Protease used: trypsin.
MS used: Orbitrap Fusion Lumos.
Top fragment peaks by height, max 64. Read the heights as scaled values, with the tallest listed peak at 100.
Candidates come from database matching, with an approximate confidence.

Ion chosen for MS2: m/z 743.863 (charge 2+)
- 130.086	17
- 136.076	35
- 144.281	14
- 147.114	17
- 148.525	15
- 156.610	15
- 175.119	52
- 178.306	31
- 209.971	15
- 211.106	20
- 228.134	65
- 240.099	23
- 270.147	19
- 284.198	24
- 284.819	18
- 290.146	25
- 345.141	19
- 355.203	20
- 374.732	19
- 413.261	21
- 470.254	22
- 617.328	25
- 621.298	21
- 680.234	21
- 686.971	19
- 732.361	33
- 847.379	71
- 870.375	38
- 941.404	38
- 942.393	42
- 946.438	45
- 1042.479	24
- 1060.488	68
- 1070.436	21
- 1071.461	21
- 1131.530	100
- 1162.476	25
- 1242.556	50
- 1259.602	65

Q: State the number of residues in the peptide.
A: Residues: 13.

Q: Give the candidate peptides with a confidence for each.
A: VQQANVDDEEIAR (secure, 99%)

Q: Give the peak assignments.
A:
y1: 175.119
b2-NH3: 211.106
b2: 228.134
y5: 617.328
y11-H2O 2+: 621.298
y6: 732.361
y7: 847.379
y8: 946.438
y9-H2O: 1042.479
y9: 1060.488
y10: 1131.530
y11-NH3: 1242.556
y11: 1259.602

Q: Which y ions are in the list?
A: y1, y5, y6, y7, y8, y9, y10 and y11.

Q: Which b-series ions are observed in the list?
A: b2.

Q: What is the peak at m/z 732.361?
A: The peak at m/z 732.361 comes from y6, that is, the last 6 residues (DEEIAR), charge 1+.

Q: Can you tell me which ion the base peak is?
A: At m/z 1131.530: y10, corresponding to the last 10 residues (ANVDDEEIAR), charge 1+.